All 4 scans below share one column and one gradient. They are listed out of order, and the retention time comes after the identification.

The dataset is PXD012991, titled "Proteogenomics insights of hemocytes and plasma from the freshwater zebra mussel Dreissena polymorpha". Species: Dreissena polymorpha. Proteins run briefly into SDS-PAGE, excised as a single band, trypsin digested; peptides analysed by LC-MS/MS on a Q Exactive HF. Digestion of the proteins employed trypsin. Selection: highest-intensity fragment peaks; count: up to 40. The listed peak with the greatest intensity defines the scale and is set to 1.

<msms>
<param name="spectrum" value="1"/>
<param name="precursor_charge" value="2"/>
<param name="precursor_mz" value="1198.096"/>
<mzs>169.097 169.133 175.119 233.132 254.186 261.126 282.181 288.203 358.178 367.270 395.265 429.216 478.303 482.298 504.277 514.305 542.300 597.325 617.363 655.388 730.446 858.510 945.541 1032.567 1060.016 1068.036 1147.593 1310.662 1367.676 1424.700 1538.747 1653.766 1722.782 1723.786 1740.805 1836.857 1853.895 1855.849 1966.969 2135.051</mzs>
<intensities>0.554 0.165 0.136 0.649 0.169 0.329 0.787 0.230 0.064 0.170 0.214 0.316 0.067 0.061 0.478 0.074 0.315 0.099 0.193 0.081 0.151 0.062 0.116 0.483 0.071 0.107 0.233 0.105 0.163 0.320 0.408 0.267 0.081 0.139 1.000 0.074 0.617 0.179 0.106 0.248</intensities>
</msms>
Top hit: M(ox)IPAIISDNGGYDSSQLISELR, 0.99
Peak labels: 169.097 -> internal-PA; 175.119 -> y1; 233.132 -> a2; 261.126 -> b2; 282.181 -> internal-IPA; 288.203 -> y2; 358.178 -> b3; 395.265 -> internal-IPAI; 429.216 -> b4; 478.303 -> b5-CH4SO; 482.298 -> internal-PAIIS; 504.277 -> y4; 514.305 -> a5; 542.300 -> b5; 597.325 -> internal-PAIISD; 617.363 -> y5; 655.388 -> b6; 730.446 -> y6; 858.510 -> y7; 945.541 -> y8; 1032.567 -> y9; 1068.036 -> y20++; 1147.593 -> y10; 1310.662 -> y11; 1367.676 -> y12; 1424.700 -> y13; 1538.747 -> y14; 1653.766 -> y15; 1722.782 -> y16-H2O; 1723.786 -> y16-NH3; 1740.805 -> y16; 1836.857 -> y17-NH3; 1853.895 -> y17; 1966.969 -> y18; 2135.051 -> y20
Elution time: 79.2 minutes

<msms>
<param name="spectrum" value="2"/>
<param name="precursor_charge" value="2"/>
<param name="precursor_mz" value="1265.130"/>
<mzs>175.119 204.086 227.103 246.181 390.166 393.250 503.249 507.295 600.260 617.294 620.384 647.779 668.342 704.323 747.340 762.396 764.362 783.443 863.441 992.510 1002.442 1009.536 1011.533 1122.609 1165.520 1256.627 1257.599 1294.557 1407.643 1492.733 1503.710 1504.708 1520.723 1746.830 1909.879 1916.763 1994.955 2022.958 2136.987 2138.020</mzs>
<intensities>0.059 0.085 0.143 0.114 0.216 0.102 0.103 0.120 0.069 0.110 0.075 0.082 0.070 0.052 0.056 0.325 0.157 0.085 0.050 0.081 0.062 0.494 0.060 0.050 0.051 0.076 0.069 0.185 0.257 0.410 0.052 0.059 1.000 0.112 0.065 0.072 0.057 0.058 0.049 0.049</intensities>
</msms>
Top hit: RVFIMDNC(cam)EELIPEYLNFVK, 0.99
Peak labels: 227.103 -> internal-PE; 246.181 -> y2; 390.166 -> internal-PEY; 393.250 -> y3; 503.249 -> internal-IPEY; 507.295 -> y4; 617.294 -> internal-PEYLN; 620.384 -> y5; 647.779 -> b10++; 704.323 -> b11++; 762.396 -> b6; 764.362 -> internal-PEYLNF; 783.443 -> y6; 992.510 -> y8-NH3; 1009.536 -> y8; 1122.609 -> y9; 1165.520 -> b9; 1256.627 -> prec-NH3++; 1294.557 -> b10; 1407.643 -> b11; 1492.733 -> a12; 1503.710 -> b12-NH3; 1504.708 -> b12-NH3 isotope; 1520.723 -> b12; 1746.830 -> b14; 1909.879 -> b15; 2022.958 -> b16; 2136.987 -> b17
Elution time: 81.7 minutes

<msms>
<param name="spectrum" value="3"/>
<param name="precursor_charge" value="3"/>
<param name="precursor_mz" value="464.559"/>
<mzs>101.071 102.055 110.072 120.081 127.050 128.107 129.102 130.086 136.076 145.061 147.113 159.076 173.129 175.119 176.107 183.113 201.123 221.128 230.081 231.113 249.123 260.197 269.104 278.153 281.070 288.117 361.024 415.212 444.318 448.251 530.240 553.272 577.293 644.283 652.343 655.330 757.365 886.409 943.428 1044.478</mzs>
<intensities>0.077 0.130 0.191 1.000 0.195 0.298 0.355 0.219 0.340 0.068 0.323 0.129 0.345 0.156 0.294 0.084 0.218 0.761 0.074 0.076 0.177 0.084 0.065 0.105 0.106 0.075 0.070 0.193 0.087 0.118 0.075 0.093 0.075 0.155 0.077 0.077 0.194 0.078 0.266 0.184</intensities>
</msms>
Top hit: VTFTGELNDHMK, 0.99
Peak labels: 102.055 -> immonium E; 110.072 -> immonium H; 120.081 -> immonium F; 129.102 -> y1-H2O; 130.086 -> y1-NH3; 147.113 -> y1; 159.076 -> internal-TG; 173.129 -> a2; 183.113 -> b2-H2O; 201.123 -> b2; 221.128 -> internal-TF-CO; 231.113 -> internal-TF-H2O; 249.123 -> internal-TF; 269.104 -> internal-HM; 278.153 -> y2; 288.117 -> internal-TGE; 415.212 -> y3; 530.240 -> y4; 644.283 -> y5; 757.365 -> y6; 886.409 -> y7; 943.428 -> y8; 1044.478 -> y9
Elution time: 43.5 minutes

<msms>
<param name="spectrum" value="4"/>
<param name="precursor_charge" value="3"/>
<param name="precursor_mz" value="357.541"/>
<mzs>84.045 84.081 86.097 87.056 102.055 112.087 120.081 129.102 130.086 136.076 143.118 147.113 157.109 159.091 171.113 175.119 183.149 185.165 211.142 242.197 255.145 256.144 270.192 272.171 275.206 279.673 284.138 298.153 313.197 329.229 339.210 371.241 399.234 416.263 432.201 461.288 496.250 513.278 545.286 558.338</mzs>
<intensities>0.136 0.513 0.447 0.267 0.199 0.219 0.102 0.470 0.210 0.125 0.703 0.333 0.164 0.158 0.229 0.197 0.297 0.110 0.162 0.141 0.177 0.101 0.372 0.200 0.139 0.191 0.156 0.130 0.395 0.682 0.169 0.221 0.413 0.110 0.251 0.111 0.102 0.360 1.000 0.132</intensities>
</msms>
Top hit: RLENPWKK, 0.99
Peak labels: 84.045 -> immonium E-H2O; 84.081 -> immonium K-NH3; 86.097 -> immonium L/I; 87.056 -> immonium N; 102.055 -> immonium E; 112.087 -> immonium R-NH3; 129.102 -> y1-H2O; 130.086 -> y1-NH3; 147.113 -> y1; 159.091 -> immonium W; 242.197 -> a2; 270.192 -> b2; 275.206 -> y2; 279.673 -> y4++; 371.241 -> a3; 399.234 -> b3; 461.288 -> y3; 496.250 -> b4-NH3; 513.278 -> b4; 558.338 -> y4
Elution time: 22.9 minutes